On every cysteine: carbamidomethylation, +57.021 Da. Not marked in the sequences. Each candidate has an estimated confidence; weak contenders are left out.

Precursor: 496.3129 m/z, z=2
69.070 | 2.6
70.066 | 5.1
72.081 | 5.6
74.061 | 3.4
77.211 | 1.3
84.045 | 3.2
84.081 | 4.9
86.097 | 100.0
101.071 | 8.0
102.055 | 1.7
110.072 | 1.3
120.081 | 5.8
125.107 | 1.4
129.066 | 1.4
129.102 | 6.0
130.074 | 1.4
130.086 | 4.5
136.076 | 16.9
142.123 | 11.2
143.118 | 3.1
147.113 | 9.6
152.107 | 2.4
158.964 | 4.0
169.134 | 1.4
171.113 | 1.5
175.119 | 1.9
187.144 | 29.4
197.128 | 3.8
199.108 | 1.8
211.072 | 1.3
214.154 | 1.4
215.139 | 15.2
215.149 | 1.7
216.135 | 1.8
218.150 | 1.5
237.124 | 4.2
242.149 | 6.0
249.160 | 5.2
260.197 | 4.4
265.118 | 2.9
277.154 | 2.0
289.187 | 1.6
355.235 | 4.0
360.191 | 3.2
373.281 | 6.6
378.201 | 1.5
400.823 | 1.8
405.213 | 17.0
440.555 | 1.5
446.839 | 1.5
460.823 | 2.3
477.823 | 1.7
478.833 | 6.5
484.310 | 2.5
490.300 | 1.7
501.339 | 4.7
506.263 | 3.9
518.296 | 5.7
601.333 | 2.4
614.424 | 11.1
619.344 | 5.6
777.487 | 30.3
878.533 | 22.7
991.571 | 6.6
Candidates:
1. ITYLQIIK | 99%
PTMs: none; Chemical formula: C48H82N10O12; Mass error: -0.1 ppm; Intensity explained: 80%; Bond coverage: 7 of 7; Taxon: Nitrososphaera viennensis; Residues the ladder does not order: none
Ion assignments:
y_1: 147.113
y_2: 260.197
y_3: 373.281
y_4: 501.339
y_5: 614.424
y_6: 777.487
y_7: 878.533
b_2: 215.139
b_3: 378.201
b_5: 619.344
y_1-18: 129.102
y_1-17: 130.086
y_4-17: 484.310
b_2-18: 197.128
b_3-18: 360.191
b_5-18: 601.333
a_2: 187.144
internal-LQ-28: 214.154
internal-TY-28: 237.124
internal-LQ: 242.149
internal-YL-28: 249.160
internal-TY: 265.118
internal-YL: 277.154
internal-LQI: 355.235
internal-YLQ: 405.213
internal-TYLQ: 506.263
internal-YLQI: 518.296
imm T: 74.061
imm Q-17: 84.045
imm K-17: 84.081
imm L/I: 86.097
imm Q: 101.071
imm Y: 136.076

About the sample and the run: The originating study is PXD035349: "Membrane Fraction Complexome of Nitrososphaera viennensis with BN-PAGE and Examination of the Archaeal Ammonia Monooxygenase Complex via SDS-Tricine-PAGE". The sample was obtained from Nitrososphaera viennensis EN76. Protease for the digest: trypsin. The spectra were recorded on Q Exactive HF. Charge deconvolution was applied to those fragments whose charge was readable.